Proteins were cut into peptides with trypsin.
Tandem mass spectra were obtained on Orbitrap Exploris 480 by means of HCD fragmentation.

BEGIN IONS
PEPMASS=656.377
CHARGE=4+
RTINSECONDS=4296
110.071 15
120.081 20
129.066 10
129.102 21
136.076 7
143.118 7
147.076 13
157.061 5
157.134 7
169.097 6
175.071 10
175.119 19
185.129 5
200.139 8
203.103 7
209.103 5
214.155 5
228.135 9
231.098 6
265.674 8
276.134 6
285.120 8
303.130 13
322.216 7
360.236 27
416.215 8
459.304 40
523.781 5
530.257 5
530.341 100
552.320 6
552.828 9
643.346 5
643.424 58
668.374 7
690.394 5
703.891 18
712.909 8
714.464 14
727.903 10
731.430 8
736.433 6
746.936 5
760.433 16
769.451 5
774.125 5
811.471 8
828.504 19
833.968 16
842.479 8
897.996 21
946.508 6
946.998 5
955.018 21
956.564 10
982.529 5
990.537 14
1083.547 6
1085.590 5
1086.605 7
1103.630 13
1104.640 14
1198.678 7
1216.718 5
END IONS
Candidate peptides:
  SSQLNLSNKIIHAIFQNALAVGKR	99%
PTMs: none
Explained intensity: 83%
Cleavages seen: 18 of 23
Neutral mass: 2621.479 Da
Residues the ladder does not order: S7-I10, G22-K23
Fragment matches: 175.12 [y1]; 360.24 [y3]; 459.30 [y4]; 530.34 [y5]; 265.67 [y5++]; 643.42 [y6]; 322.22 [y6++]; 714.46 [y7]; 828.50 [y8]; 956.56 [y9]; 1103.63 [y10]; 552.32 [y10++]; 1216.72 [y11]; 712.91 [y13++]; 769.45 [y14++]; 736.43 [y20+++]; 774.13 [y21+++]; 175.07 [b2]; 303.13 [b3]; 416.22 [b4]; 530.26 [b5]; 643.35 [b6]; 1085.59 [b10]; 1198.68 [b11]; 668.37 [b12++]; 703.89 [b13++]; 760.43 [b14++]; 833.97 [b15++]; 898.00 [b16++]; 955.02 [b17++]; 990.54 [b18++]; 811.47 [y8-NH3]; 1086.61 [y10-NH3]; 157.06 [b2-H2O]; 285.12 [b3-H2O]; 946.51 [b17-NH3++]; 147.08 [a2]; 157.13 [int AI-CO]; 185.13 [int AI]; 200.14 [int LN-CO]; 209.10 [int HA]; 228.14 [int LN]; 276.13 [int FQ]; 110.07 [Imm-H]; 120.08 [Imm-F]; 1104.64 [y10 isotope]